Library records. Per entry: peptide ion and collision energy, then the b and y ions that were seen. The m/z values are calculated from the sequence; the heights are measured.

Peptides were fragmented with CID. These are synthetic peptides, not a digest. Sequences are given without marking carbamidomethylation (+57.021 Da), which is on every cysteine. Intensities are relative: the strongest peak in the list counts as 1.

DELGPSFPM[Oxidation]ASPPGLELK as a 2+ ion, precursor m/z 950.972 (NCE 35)
358.161;0.01 [b3+]
389.239;0.03 [y3+]
415.182;0.01 [b4+]
502.324;0.01 [y4+]
512.235;0.01 [b5+]
559.345;0.02 [y5+]
578.308;0.03 [y11++]
599.267;0.05 [b6+]
651.842;0.02 [y12++]
656.398;0.05 [y6+]
695.358;0.01 [y13++]
743.884;0.33 [y14++]
746.336;0.25 [b7+]
753.451;0.72 [y7+]
772.395;0.51 [y15++]
828.937;0.31 [y16++]
840.483;0.14 [y8+]
843.388;0.01 [b8+]
893.458;0.04 [y17++]
911.520;0.06 [y9+]
990.424;0.03 [b9+]
1058.555;0.02 [y10+]
1061.461;0.06 [b10+]
1148.493;0.35 [b11+]
1155.608;1.00 [y11+]
1245.546;0.01 [b12+]
1302.676;0.10 [y12+]
1342.598;0.01 [b13+]
1389.708;0.01 [y13+]
1399.620;0.01 [b14+]
1486.761;0.03 [y14+]
1512.704;0.04 [b15+]
1543.782;0.01 [y15+]
1641.746;0.02 [b16+]
1754.831;0.03 [b17+]

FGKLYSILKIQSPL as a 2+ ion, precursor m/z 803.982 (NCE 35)
229.155;0.12 [y2+]
316.187;0.32 [y3+]
333.192;0.14 [b3+]
405.231;0.02 [b7++]
444.245;0.11 [y4+]
446.276;0.34 [b4+]
456.300;0.02 [y8++]
557.329;0.17 [y5+]
581.348;0.06 [y10++]
582.363;0.08 [b10++]
609.340;0.51 [b5+]
637.890;0.10 [y11++]
646.392;0.29 [b11++]
685.424;0.65 [y6+]
689.908;0.43 [b12++]
696.372;0.32 [b6+]
701.937;0.36 [y12++]
730.448;0.21 [y13++]
738.435;1.00 [b13++]
798.508;0.02 [y7+]
809.456;0.16 [b7+]
911.592;0.23 [y8+]
922.540;0.60 [b8+]
998.624;0.56 [y9+]
1050.635;0.33 [b9+]
1161.688;0.56 [y10+]
1163.719;0.47 [b10+]
1274.772;0.24 [y11+]
1291.777;0.89 [b11+]
1378.809;0.81 [b12+]
1459.888;0.01 [y13+]
1475.862;0.01 [b13+]

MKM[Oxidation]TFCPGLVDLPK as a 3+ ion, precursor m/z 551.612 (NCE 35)
179.128;0.01 [y3++]
204.093;0.01 [b3++]
244.166;0.04 [y2+]
260.143;0.01 [b2+]
286.176;0.01 [y5++]
328.151;0.02 [b5++]
342.718;0.01 [y6++]
357.250;0.04 [y3+]
371.229;0.06 [y7++]
407.178;0.02 [b3+]
408.166;1.00 [b6++]
419.755;0.85 [y8++]
456.692;0.05 [b7++]
472.277;0.09 [y4+]
485.203;0.14 [b8++]
499.771;0.18 [y9++]
508.226;0.07 [b4+]
541.745;0.40 [b9++]
571.345;0.27 [y5+]
573.305;0.03 [y10++]
591.279;0.07 [b10++]
623.829;0.02 [y11++]
648.793;0.04 [b11++]
655.294;0.16 [b5+]
684.429;0.17 [y6+]
697.346;0.03 [y12++]
705.335;0.12 [b12++]
741.451;0.12 [y7+]
753.861;0.02 [b13++]
761.394;0.01 [y13++]
815.325;0.42 [b6+]
838.503;0.95 [y8+]
912.378;0.01 [b7+]
969.399;0.01 [b8+]
998.534;0.01 [y9+]
1082.483;0.01 [b9+]
1145.602;0.01 [y10+]
1181.552;0.01 [b10+]
1393.685;0.01 [y12+]

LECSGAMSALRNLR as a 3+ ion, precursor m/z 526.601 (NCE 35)
175.119;0.01 [y1+]
243.134;0.09 [b2+]
288.203;0.01 [y2+]
336.219;0.01 [y5++]
371.738;0.01 [y6++]
402.246;0.01 [y3+]
403.165;0.03 [b3+]
415.254;0.01 [y7++]
480.774;0.02 [y8++]
490.197;0.02 [b4+]
516.293;0.02 [y9++]
544.803;0.09 [y10++]
547.218;0.01 [b5+]
558.347;0.01 [y4+]
588.319;0.12 [y11++]
588.779;0.09 [b11++]
618.255;0.01 [b6+]
645.800;0.01 [b12++]
668.335;1.00 [y12++]
702.342;0.01 [b13++]
732.856;0.11 [y13++]
742.468;0.01 [y6+]
749.296;0.01 [b7+]
829.500;0.01 [y7+]
836.328;0.01 [b8+]
907.365;0.01 [b9+]
1020.449;0.01 [b10+]

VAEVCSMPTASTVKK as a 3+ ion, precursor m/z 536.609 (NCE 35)
171.113;0.06 [b2+]
187.642;0.01 [y3++]
238.166;0.01 [y4++]
275.208;0.01 [y2+]
281.682;0.01 [y5++]
300.155;0.05 [b3+]
317.200;0.01 [y6++]
374.276;0.01 [y3+]
399.224;0.03 [b4+]
416.250;0.05 [y8++]
475.324;0.01 [y4+]
481.771;0.01 [y9++]
525.287;0.06 [y10++]
559.254;0.01 [b5+]
562.356;0.01 [y5+]
605.302;0.26 [y11++]
633.393;0.01 [y6+]
646.286;0.02 [b6+]
654.836;0.16 [y12++]
719.357;1.00 [y13++]
731.357;0.01 [b14++]
734.441;0.01 [y7+]
754.876;0.33 [y14++]
777.327;0.01 [b7+]
831.493;0.04 [y8+]
874.380;0.01 [b8+]
962.534;0.01 [y9+]
975.427;0.01 [b9+]
1046.464;0.01 [b10+]
1049.566;0.01 [y10+]
1133.497;0.01 [b11+]
1209.597;0.01 [y11+]
1234.544;0.01 [b12+]
1333.613;0.01 [b13+]

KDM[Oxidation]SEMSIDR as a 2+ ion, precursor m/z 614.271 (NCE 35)
175.119;0.11 [y1+]
244.129;0.14 [b2+]
290.146;0.08 [y2+]
304.123;0.01 [b5++]
311.155;0.01 [y5++]
369.643;0.02 [b6++]
391.165;0.05 [b3+]
403.230;0.07 [y3+]
413.159;0.02 [b7++]
419.192;0.01 [y7++]
478.197;0.03 [b4+]
490.262;0.28 [y4+]
492.710;0.08 [y8++]
527.215;0.03 [b9++]
550.223;0.09 [y9++]
607.239;0.18 [b5+]
621.302;0.42 [y5+]
738.280;0.09 [b6+]
750.345;0.19 [y6+]
825.312;0.03 [b7+]
837.377;0.48 [y7+]
938.396;0.09 [b8+]
984.412;0.41 [y8+]
1053.423;0.55 [b9+]
1099.439;1.00 [y9+]

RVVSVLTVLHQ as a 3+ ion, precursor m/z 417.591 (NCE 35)
147.076;0.17 [y1+]
178.126;0.01 [b3++]
199.113;0.03 [y3++]
221.642;0.01 [b4++]
248.648;0.09 [y4++]
256.177;0.01 [b2+]
271.176;0.09 [b5++]
284.135;0.11 [y2+]
299.171;0.37 [y5++]
327.719;0.49 [b6++]
355.713;0.23 [y6++]
378.242;0.32 [b7++]
397.219;1.00 [y3+]
427.777;0.76 [b8++]
442.277;0.05 [b4+]
484.319;0.18 [b9++]
496.288;0.30 [y4+]
541.346;0.53 [b5+]
552.848;0.87 [b10++]
597.336;0.63 [y5+]
654.430;0.24 [b6+]
710.420;0.05 [y6+]
755.477;0.09 [b7+]
809.488;0.01 [y7+]
854.546;0.01 [b8+]

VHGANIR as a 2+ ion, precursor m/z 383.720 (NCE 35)
175.119;0.08 [y1+]
183.100;0.01 [b4++]
237.135;0.58 [b2+]
237.145;0.58 [y4++]
240.122;0.01 [b5++]
265.656;0.01 [y5++]
288.203;0.01 [y2+]
294.156;0.04 [b3+]
296.664;0.01 [b6++]
334.185;0.64 [y6++]
365.193;0.13 [b4+]
473.283;0.07 [y4+]
479.236;0.05 [b5+]
530.305;1.00 [y5+]
592.320;0.03 [b6+]
667.363;0.01 [y6+]

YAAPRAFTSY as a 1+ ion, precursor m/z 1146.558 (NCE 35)
370.161;0.01 [y3+]
403.198;0.01 [b4+]
517.229;0.01 [y4+]
559.299;0.12 [b5+]
588.266;0.01 [y5+]
630.336;0.04 [b6+]
744.367;0.01 [y6+]
777.404;0.03 [b7+]
841.420;0.23 [y7+]
878.452;0.04 [b8+]
912.457;0.07 [y8+]
965.484;0.13 [b9+]
983.495;1.00 [y9+]

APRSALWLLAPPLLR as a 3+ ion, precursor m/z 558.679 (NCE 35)
169.097;0.01 [b2+]
175.119;0.01 [y1+]
201.147;0.01 [y3++]
249.674;0.01 [y4++]
288.203;0.01 [y2+]
298.200;0.18 [y5++]
298.679;0.18 [b6++]
325.198;0.01 [b3+]
333.719;0.03 [y6++]
390.261;0.04 [y7++]
391.719;0.01 [b7++]
401.287;0.01 [y3+]
446.803;0.02 [y8++]
448.261;0.14 [b8++]
483.267;0.01 [b5+]
498.340;0.03 [y4+]
504.803;0.50 [b9++]
539.842;0.02 [y9++]
540.322;1.00 [b10++]
588.848;0.01 [b11++]
595.393;0.80 [y5+]
596.352;0.24 [b6+]
596.384;0.24 [y10++]
666.430;0.23 [y6+]
750.458;0.01 [b14++]
753.469;0.01 [y13++]
779.514;0.08 [y7+]
782.431;0.03 [b7+]
892.598;0.01 [y8+]
895.515;0.05 [b8+]
1008.599;0.01 [b9+]
1079.636;0.04 [b10+]

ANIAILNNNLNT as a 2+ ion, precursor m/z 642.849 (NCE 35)
186.087;0.01 [b2+]
234.108;0.03 [y2+]
299.171;0.09 [b3+]
347.193;0.01 [y3+]
370.208;0.17 [b4+]
461.235;0.02 [y4+]
483.293;0.68 [b5+]
575.278;0.13 [y5+]
596.377;0.46 [b6+]
689.321;0.50 [y6+]
710.420;0.09 [b7+]
802.405;1.00 [y7+]
824.462;0.04 [b8+]
915.489;0.17 [y8+]
938.505;0.03 [b9+]
986.527;0.05 [y9+]
1051.589;0.18 [b10+]
1099.611;0.01 [y10+]
1165.632;0.02 [b11+]

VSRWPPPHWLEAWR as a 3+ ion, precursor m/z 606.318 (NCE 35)
175.119;0.01 [y1+]
181.103;0.01 [y2++]
187.108;0.01 [b2+]
265.148;0.01 [b4++]
281.143;0.01 [y4++]
313.674;0.17 [b5++]
343.209;0.08 [b3+]
361.198;0.08 [y2+]
362.200;0.40 [b6++]
410.727;0.31 [b7++]
430.724;0.15 [y6++]
432.235;0.16 [y3+]
479.256;0.82 [b8++]
499.254;0.09 [y7++]
529.288;0.11 [b4+]
547.780;0.04 [y8++]
561.278;0.42 [y4+]
572.296;0.41 [b9++]
596.307;0.07 [y9++]
626.341;0.08 [b5+]
628.838;0.27 [b10++]
644.833;0.17 [y10++]
674.362;0.73 [y5+]
693.359;0.19 [b11++]
723.394;0.07 [b6+]
728.878;0.09 [b12++]
737.873;0.09 [y11++]
815.923;0.02 [y12++]
820.446;0.04 [b7+]
821.917;0.04 [b13++]
860.441;1.00 [y6+]
957.505;0.14 [b8+]
997.500;0.18 [y7+]
1094.553;0.09 [y8+]
1143.585;0.01 [b9+]
1191.606;0.03 [y9+]